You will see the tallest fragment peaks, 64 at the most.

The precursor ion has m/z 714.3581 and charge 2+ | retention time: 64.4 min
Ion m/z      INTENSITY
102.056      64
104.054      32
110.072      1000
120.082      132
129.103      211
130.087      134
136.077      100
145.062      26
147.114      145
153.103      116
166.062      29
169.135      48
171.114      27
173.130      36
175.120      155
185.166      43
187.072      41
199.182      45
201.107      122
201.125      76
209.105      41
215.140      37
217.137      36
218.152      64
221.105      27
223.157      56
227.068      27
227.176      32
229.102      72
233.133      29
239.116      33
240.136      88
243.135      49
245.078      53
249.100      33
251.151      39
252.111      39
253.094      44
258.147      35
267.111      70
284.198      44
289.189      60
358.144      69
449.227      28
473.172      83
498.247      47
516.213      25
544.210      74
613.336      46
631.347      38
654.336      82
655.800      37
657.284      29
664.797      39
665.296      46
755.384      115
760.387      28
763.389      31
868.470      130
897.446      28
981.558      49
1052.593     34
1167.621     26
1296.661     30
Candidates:
- MEDAILTGVAHDR, probability 0.99
Molecular formula: C59H98N18O21S; Mass error: +9.9 ppm; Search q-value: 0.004; Protein match: Aspartokinase (ask, I7GFK4); Measured neutral mass: 1426.702 Da; Cleavage: one end was not made by the enzyme
Annotated peaks: y(1) at 175.12, y(4) at 498.25, y(6) at 654.34, y(7) at 755.38, y(8) at 868.47, y(9) at 981.56, y(10) at 1052.59, y(11) at 1167.62, y(12) at 1296.66, internal TGV-H2O at 240.14, internal TGV at 258.15, imm E at 102.06, imm M at 104.05, imm H at 110.07

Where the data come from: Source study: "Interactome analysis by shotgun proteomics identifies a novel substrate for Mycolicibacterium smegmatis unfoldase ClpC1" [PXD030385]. The sample was taken from Mycolicibacterium smegmatis MC2 155. Recorded for this sample: strain: MC2155; treatment: anti-FLAG co-immunoprecipitation. Digestion enzyme: trypsin. The mass spectrometer was Q Exactive.